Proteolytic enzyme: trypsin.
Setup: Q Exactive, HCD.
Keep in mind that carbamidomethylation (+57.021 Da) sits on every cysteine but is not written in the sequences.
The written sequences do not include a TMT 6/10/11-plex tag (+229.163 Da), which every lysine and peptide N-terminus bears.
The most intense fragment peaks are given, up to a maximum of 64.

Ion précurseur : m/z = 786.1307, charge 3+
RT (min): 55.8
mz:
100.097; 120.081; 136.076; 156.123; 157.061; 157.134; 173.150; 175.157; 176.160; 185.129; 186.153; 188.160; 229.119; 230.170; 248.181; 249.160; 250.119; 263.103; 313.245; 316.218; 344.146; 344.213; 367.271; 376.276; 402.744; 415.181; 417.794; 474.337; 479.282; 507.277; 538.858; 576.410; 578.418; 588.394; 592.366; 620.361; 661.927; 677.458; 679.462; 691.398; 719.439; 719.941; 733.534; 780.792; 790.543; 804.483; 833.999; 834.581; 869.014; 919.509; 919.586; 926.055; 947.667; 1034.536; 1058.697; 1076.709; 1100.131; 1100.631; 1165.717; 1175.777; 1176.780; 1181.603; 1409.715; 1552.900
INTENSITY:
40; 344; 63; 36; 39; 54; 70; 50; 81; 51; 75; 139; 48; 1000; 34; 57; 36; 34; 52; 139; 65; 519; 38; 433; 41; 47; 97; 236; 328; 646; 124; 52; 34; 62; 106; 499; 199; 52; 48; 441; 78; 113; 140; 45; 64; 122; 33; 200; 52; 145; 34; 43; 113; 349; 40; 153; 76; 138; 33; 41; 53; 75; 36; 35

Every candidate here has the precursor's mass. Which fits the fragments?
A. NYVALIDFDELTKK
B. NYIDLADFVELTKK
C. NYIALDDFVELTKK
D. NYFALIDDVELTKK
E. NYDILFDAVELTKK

Answer: C
Matched b and y ion counts: 12 for A, 21 for B, 24 for C, 15 for D and 15 for E.

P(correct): 99%
Fragment ions: 120.081: Imm-F, 136.076: Imm-Y, 157.134: int(IA-CO), 185.129: int(IA), 229.119: int(LD), 230.170: intact tag, 263.103: int(DF), 316.218: a1, 344.146: int(LDD), 344.213: b1, 367.271: y2++, 376.276: y1, 415.181: int(ALDD), 417.794: y3++, 474.337: y4++, 479.282: a2, 507.277: b2, 538.858: y5++, 588.394: y6++, 592.366: a3, 620.361: b3, 661.927: y7++, 691.398: b4, 719.439: y8++, 719.941: y8++ iso1, 733.534: y2, 804.483: b5, 834.581: y3, 869.014: y11++, 919.509: b6, 947.667: y4, 1034.536: b7, 1058.697: y5-H2O, 1076.709: y5, 1175.777: y6, 1176.780: y6 iso1, 1181.603: b8, 1409.715: b10, 1552.900: y9